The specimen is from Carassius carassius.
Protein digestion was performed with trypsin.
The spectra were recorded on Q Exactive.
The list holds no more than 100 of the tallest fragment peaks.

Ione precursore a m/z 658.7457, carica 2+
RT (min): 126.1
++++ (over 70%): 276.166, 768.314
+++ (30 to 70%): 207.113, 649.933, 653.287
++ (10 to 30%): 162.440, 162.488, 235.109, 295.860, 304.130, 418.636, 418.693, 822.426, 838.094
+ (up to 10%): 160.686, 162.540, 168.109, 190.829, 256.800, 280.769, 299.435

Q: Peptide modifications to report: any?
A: Yes. Reportable: phosphorylation on S3.

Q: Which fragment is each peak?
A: 276.166 is y2+; 653.287 is y5+; 768.314 is y6+; 235.109 is b2+; 304.130 is b3-H3PO4+; 207.113 is a2+

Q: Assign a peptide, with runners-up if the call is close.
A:
1. SFS[+79.9663]FDFDDTR - 0.95

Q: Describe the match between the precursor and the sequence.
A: The expected m/z is 658.7452, making the error +0.8 ppm.

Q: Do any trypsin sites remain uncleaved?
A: No site was missed.